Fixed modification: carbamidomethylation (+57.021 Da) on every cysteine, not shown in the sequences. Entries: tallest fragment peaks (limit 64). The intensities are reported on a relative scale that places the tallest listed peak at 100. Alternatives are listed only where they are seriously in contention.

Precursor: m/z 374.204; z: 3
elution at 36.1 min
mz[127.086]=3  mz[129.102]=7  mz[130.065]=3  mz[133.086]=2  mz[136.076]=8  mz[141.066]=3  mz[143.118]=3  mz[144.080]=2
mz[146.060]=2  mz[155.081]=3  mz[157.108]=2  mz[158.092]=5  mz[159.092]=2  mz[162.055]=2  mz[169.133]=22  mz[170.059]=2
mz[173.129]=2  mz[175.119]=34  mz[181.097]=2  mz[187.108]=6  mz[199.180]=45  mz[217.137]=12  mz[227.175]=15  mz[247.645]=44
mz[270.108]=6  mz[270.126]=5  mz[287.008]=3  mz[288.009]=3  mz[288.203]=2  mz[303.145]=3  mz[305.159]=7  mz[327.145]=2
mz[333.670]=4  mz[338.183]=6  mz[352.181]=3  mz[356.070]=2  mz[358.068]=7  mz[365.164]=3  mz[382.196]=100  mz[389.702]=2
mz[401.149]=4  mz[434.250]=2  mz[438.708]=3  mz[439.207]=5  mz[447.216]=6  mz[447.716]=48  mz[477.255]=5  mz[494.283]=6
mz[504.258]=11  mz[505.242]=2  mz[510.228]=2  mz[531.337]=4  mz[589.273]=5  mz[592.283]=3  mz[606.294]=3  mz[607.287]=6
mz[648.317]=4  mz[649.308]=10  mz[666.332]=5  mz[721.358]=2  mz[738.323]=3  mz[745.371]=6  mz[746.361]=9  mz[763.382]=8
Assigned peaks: 382.196 (y6^2), 447.716 (y7^2), 199.180 (a2), 247.645 (y3^2), 175.119 (y1), 227.175 (b2), 504.258 (y8^2), 649.308 (y5-NH3), 746.361 (y6-NH3), 763.382 (y6), 136.076 (imm. Y), 305.159 (y4^2), 494.283 (y3), 745.371 (y6-H2O), 270.108 (internal PGD), 589.273 (internal PGDYR), 477.255 (y3-NH3), 666.332 (y5), 439.207 (y7-NH3^2), 158.092 (y1-NH3), 333.670 (y5^2), 648.317 (y5-H2O), 401.149 (internal MPGD), 438.708 (y7-H2O^2), 155.081 (internal PG), 592.283 (y4-NH3), 127.086 (internal PG-CO), 157.108 (y1-H2O)
Proposed sequence: LLMPGDYRR
Estimated confidence: 99%
Alternative assignments: n/a
PTMs: none; Elemental formula: C49H81N15O13S; Matched intensity: 74%; Cleavages seen: 7 of 8; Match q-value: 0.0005; Protein's organism: Homo sapiens; Residues whose order the peaks leave open: Y7-R8

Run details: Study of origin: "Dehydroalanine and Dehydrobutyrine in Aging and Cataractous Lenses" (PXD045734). The biological material was derived from Homo sapiens. The sample: material: lens fiber cells; extract: urea-insoluble fraction; lens region: outer nucleus. The proteins underwent trypsin digestion. The mass spectrometer used was Q Exactive, with HCD as the fragmentation method.